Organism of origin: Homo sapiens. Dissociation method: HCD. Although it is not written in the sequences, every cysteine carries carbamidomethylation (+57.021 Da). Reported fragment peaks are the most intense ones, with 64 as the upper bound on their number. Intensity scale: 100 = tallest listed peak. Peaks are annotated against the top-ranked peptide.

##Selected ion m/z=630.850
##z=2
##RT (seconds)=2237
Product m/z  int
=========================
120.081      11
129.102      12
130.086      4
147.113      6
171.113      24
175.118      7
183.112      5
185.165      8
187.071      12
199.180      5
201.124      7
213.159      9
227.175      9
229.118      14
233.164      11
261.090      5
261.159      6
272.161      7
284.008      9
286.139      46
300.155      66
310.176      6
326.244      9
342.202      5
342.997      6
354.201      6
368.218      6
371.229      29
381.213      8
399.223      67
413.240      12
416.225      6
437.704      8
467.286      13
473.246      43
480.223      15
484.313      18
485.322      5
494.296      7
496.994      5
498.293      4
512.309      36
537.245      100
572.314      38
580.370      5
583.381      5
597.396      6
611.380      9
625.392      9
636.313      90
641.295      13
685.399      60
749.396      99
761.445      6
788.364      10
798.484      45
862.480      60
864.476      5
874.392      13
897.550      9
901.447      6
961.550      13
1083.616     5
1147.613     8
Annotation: 171.113 b2 | 175.118 y1 | 185.165 internal VI-CO | 187.071 internal GE | 199.180 internal IL-CO | 201.124 internal EV-CO | 213.159 internal VI | 227.175 internal IL | 229.118 internal EV | 272.161 a3 | 286.139 internal GEV | 300.155 b3 | 326.244 internal VIL | 342.202 internal EVI | 371.229 a4 | 381.213 b4-H2O | 399.223 b4 | 416.225 y4-CH4SO | 473.246 y5-CH4SO | 480.223 y4 | 484.313 a5 | 494.296 b5-H2O | 512.309 b5 | 537.245 y5 | 572.314 y6-CH4SO | 597.396 a6 | 625.392 b6 | 636.313 y6 | 685.399 y7-CH4SO | 749.396 y7 | 798.484 y8-CH4SO | 862.480 y8 | 897.550 y9-CH4SO | 961.550 y9 | 1083.616 y11-CH4SO | 1147.613 y11
Sequence: IGEVILVGGM(ox)TR, 99%
Mods: oxidation on M10
Monoisotopic mass: 1259.6908 Da
Intensity explained: 83%
Backbone bonds with an ion: 9 of 11
Protein: Stress-70 protein, mitochondrial (HSPA9, P38646)
Position in protein: 380-391